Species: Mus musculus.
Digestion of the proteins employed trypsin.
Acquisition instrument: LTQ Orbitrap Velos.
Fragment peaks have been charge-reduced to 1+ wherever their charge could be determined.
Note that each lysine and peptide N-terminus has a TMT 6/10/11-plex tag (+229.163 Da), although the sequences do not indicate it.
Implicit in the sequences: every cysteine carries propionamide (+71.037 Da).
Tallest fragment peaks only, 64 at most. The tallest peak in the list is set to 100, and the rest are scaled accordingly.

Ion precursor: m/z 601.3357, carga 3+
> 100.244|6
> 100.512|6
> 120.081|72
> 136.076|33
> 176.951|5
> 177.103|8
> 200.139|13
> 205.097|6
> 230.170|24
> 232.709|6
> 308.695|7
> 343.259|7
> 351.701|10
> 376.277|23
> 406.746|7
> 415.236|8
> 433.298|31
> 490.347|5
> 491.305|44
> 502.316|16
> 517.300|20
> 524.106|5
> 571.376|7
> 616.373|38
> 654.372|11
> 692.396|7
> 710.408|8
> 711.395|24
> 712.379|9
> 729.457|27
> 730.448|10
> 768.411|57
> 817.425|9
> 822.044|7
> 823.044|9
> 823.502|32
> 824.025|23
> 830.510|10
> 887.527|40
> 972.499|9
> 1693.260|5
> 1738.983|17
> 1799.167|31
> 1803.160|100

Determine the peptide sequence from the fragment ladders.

Converting the precursor at m/z 601.3357 (3+) to neutral mass gives 1800.985 Da.

y ladder from the C-terminus, baseline water + proton = 19.018:
y1 376.277: +357.259 = K(+229.16)
y2 491.305: +115.028 = D
y3 654.372: +163.067 = Y
y4 711.395: +57.023 = G
y5 768.411: +57.016 = G
y7 972.499: +204.088 = a gap that may be F + G (this step gives no order)
How far from the last y ion to MH+? 829.49 = a gap of unknown composition

b ions: N-terminus first, starting mass one proton (1.007):
b2 517.300: +516.293 = a gap that may be C(+71.04) + L/I, or M + R, or T + W, after taking off the terminal +229.16 (this step gives no order)
b3 616.373: +99.073 = V
b4 729.457: +113.084 = L/I
b5 830.510: +101.053 = T
b6 887.527: +57.017 = G

From b 887.527, y 768.411 and the neutral mass: 147.06 = F

Result: (516.293 Da)VLTGFGGYDK, incomplete where a mass is shown. Any L could be I.

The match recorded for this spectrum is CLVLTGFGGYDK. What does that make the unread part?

[+229.1629]-C[+71.0371]L accounts for the 516.293 gap (calc. 516.293).
Total: 1800.985 Da calculated, 1800.985 Da from the precursor.

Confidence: firm
What each peak is: 120.08 imm F | 136.08 imm Y | 177.10 internal-GF-CO | 205.10 internal-GF | 230.17 tag ion | 376.28 y1 | 491.31 y2 | 517.30 b2 | 616.37 b3 | 654.37 y3 | 711.40 y4 | 729.46 b4 | 768.41 y5 | 830.51 b5 | 887.53 b6 | 972.50 y7